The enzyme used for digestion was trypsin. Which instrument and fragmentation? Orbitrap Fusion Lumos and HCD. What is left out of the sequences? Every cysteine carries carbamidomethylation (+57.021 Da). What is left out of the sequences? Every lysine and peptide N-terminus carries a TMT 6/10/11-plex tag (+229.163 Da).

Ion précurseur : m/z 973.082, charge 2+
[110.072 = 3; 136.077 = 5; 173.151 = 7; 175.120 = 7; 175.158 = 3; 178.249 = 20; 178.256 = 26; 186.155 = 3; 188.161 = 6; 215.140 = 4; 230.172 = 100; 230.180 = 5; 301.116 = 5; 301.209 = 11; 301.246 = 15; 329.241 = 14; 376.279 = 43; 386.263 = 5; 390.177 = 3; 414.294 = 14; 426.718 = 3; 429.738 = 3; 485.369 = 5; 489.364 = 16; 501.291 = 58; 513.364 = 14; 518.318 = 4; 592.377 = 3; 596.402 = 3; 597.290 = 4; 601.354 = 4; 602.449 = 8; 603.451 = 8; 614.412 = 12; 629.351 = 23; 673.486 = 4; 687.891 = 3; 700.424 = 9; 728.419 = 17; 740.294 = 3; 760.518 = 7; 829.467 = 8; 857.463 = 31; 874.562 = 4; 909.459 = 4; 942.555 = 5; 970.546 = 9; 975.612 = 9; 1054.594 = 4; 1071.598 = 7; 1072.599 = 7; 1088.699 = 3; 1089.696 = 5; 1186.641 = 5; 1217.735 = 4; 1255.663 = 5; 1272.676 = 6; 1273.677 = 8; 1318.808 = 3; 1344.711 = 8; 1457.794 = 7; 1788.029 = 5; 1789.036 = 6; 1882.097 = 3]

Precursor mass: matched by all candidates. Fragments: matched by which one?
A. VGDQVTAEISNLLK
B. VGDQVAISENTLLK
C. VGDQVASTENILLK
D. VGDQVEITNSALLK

D (VGDQVEITNSALLK). Matching the b and y ions to the spectrum gives 10 for A, 9 for B, 9 for C and 18 for D.

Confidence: 99%
Assignments: 230.17 (tag ion); 501.29 (b3); 376.28 (y1); 857.46 (b6); 629.35 (b4); 728.42 (b5); 489.36 (y2); 301.25 (a1); 329.24 (b1); 970.55 (b7); 975.61 (y7); 700.42 (a5); 1273.68 (b10 iso1); 602.45 (y3); 829.47 (a6); 1072.60 (b8 iso1); 760.52 (y5); 1071.60 (b8); 1272.68 (b10); 942.56 (a7); 386.26 (b2); 301.12 (GDQ internal); 215.14 (IT internal); 1217.74 (y9); 874.56 (y6); 673.49 (y4); 601.35 (a4); 1088.70 (y8)